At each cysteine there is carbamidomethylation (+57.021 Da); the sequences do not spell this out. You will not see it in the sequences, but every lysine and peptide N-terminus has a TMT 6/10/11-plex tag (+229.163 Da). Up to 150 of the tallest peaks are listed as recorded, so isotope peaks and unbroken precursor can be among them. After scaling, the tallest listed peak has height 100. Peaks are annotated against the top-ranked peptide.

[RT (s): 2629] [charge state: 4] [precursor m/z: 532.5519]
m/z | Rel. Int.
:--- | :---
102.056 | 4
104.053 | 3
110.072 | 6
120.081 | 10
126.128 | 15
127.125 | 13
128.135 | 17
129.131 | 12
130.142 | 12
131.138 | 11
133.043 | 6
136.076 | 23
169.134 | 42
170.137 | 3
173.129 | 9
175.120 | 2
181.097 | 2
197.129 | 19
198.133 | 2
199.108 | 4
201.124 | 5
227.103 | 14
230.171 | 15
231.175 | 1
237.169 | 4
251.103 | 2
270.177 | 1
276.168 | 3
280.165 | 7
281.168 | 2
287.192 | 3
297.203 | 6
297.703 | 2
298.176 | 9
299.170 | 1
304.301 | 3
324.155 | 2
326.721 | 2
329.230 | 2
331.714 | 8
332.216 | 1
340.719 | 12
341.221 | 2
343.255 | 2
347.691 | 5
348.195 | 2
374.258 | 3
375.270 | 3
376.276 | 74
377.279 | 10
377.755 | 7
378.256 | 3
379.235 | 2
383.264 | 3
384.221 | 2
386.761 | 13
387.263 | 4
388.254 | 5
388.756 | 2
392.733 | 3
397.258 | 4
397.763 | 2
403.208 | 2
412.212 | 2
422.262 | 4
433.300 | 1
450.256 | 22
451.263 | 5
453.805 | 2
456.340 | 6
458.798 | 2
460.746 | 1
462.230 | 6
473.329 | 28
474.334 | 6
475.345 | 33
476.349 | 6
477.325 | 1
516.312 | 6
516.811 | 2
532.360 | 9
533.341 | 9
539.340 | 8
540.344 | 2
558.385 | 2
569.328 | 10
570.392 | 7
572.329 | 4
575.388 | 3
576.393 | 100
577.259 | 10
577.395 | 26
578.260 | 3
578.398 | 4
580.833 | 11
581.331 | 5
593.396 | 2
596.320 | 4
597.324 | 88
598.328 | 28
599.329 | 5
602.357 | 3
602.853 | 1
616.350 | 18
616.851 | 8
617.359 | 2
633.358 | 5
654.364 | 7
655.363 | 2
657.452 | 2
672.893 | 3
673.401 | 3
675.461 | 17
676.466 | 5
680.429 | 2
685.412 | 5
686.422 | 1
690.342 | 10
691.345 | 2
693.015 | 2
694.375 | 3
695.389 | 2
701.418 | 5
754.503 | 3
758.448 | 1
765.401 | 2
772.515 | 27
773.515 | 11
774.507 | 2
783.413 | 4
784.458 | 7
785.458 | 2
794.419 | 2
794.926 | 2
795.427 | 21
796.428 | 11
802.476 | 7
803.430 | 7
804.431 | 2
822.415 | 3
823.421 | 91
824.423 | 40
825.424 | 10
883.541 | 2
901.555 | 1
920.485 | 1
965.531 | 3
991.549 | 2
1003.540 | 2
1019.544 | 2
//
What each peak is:
376.276 y1 +K
539.340 y2 +Y
654.364 y3 +D
783.413 y4 +E
458.798 b4^2
516.312 b5^2 +D
580.833 b6^2 +E
616.350 b7^2 +A
672.893 b8^2 +L
794.926 b10^2 +ED
765.401 y4-18
102.056 immonium E
136.076 immonium Y
230.171 intact tag
126.128 tag reporter
127.125 tag reporter
128.135 tag reporter
129.131 tag reporter
130.142 tag reporter
131.138 tag reporter
231.175 intact tag M+1
377.279 y1 M+1
516.811 b5^2 M+1
540.344 y2 M+1
581.331 b6^2 M+1
616.851 b7^2 M+1
655.363 y3 M+1
Top candidate: TDKLDEALEDYK (high)
Molecular formula: C86[13C]12H158N17[15N]3O31
Monoisotopic mass: 2126.1716 Da
Precursor mass error: +3.3 ppm
Matched intensity: 22%
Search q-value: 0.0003
From protein: Tetratricopeptide repeat domain 1 (Ttc1, A0ABK0LFF9)
Location: 202-213
Protein's organism: Rattus norvegicus
Residues the ladder does not order: T1-L4
Likely interfering peptide: GYFPEPVTVK/3 at m/z 532.32, with b2 450.256, y2 475.345, y3 576.393, b3 597.324, y4 675.461, b4 694.375, y5 772.515, b5 823.421, y6 901.555, b7 1019.544

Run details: Taxon: Rattus norvegicus. Conditions of this sample: material: adenohypophysis; multiplexed conditions: negative control and GnRH (gonadorelin) treated. The digesting enzyme was trypsin. Measured on Q Exactive HF (HCD).